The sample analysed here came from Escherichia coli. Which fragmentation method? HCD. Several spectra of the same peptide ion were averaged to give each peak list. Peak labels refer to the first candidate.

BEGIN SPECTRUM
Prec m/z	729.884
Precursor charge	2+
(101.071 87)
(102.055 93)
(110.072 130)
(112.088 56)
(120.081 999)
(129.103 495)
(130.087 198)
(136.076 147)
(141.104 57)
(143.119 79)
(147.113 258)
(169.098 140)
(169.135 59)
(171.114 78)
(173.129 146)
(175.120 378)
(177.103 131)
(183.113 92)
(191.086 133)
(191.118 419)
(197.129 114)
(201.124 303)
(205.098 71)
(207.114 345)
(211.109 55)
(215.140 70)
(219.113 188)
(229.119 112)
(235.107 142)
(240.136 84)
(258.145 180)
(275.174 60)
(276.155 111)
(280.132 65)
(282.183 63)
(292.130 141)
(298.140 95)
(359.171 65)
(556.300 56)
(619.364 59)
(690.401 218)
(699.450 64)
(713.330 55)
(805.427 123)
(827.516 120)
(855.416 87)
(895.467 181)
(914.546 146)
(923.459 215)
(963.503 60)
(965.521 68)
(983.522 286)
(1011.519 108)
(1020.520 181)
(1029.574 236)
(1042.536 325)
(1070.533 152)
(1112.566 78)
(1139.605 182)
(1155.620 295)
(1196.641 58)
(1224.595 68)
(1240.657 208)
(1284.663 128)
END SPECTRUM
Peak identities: 147.113 [y1 +K], 298.140 [y2 +E[Cation:Na]], 983.522 [y9], 1139.605 [y11 +GV], 1240.657 [y12 +T], 219.113 [b2 +AF], 129.103 [y1-H2O], 130.087 [y1-NH3], 280.132 [y2-H2O], 359.171 [b4-H2O], 191.118 [a2], 240.136 [int. TGV-H2O], 258.145 [int. TGV], 120.081 [imm F]
Proposed peptide: AFTGVGGTPLFIEK with a sodium ion in place of a proton (+21.982 Da); the site is not settled, high
From protein: Glutamate-1-semialdehyde 2,1-aminomutase (hemL, P23893)
Protein positions: 25-38
Protein's organism: Escherichia coli